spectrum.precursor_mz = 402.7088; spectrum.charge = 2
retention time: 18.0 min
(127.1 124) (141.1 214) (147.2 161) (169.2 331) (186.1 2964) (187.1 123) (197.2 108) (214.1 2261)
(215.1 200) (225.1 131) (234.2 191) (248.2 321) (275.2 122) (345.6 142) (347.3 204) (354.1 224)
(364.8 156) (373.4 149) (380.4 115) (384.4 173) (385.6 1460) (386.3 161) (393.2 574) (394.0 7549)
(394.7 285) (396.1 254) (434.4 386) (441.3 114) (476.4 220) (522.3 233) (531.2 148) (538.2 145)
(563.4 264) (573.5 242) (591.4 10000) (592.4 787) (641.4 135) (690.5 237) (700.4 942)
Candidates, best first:
1. NVDEISK [0.99]
Mods: none
Monoisotopic mass: 803.4025 Da
Protein match: Arginine--tRNA ligase (argS, Q189Q7)
Residues: 407-413
Species: Clostridioides difficile
Neutral mass: 803.403 Da
Residues the ladder does not order: none
Identified fragments:
m/z 147.2: y1
m/z 186.1: a2
m/z 214.1: b2
m/z 234.2: y2
m/z 347.3: y3
m/z 394.0: parent-H2O++
m/z 476.4: y4
m/z 573.5: y5-H2O
m/z 591.4: y5
m/z 592.4: y5 isotope
m/z 690.5: y6

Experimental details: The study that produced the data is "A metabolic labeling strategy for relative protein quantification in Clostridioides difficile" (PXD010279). The origin of the sample is Clostridioides difficile 630. The study establishes 15N metabolic labeling for relative protein quantification in Clostridioides difficile 630Δerm. Cytosolic proteomes of cells grown in complex medium (BHI) and two minimal media (CDMM, CDCM), harvested in late exponential and early stationary phase in biological triplicates, were spiked with a 15N-labelled heavy standard and compared with label-free quantification (NSAF, LFQ). Sample conditions: strain: 630Δerm; material: cells; extract: cytosolic protein fraction; medium: brain heart infusion (BHI) complex medium; time: early stationary phase; internal standard: 15N-labelled cells grown on 15N-CDCM. Peptides were produced with trypsin as the protease. For these measurements the instrument was LTQ Orbitrap Velos and fragmentation was done by CID. Fragment masses are of low resolution, good to about 0.5 m/z.